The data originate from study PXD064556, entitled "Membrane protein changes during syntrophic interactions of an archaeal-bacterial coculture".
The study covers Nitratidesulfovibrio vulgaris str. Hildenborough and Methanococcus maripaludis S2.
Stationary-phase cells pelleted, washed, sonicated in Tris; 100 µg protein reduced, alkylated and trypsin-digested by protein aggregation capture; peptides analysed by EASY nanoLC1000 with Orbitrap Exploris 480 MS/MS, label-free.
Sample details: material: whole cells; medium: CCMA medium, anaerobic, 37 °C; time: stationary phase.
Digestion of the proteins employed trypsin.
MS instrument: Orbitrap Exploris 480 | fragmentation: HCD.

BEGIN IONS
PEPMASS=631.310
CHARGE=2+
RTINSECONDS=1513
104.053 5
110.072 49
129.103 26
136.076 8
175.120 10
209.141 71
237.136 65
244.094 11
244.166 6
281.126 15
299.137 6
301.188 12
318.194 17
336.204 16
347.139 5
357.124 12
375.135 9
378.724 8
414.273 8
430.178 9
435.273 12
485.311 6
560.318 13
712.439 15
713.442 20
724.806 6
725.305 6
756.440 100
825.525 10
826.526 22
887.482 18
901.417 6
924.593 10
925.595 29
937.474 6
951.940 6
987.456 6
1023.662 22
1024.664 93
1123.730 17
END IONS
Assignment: EGGMMPVSLGQR 0.90
Calculated monoisotopic mass: 1260.5955 Da | Intensity explained: 24% | Bond coverage: 5 of 11 | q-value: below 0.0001 | Taxon: Nitratidesulfovibrio vulgaris | Precursor neutral mass: 1260.605 Da
Ions assigned: 756.440 = y7, 887.482 = y8, 560.318 = y5, 357.124 = b4-H2O, 244.094 = b3, 175.120 = y1, 375.135 = b4, 378.724 = y7(2+), 104.053 = imm(M), 347.139 = a4
Apparently also in the isolation window: HVVVIGAVALGPK (2+, m/z 630.40): 237.136 = b2, 244.166 = y2, 301.188 = y3, 336.204 = b3, 414.273 = y4, 435.273 = b4, 485.311 = y5, 712.439 = y8, 825.525 = y9, 924.593 = y10, 1023.662 = y11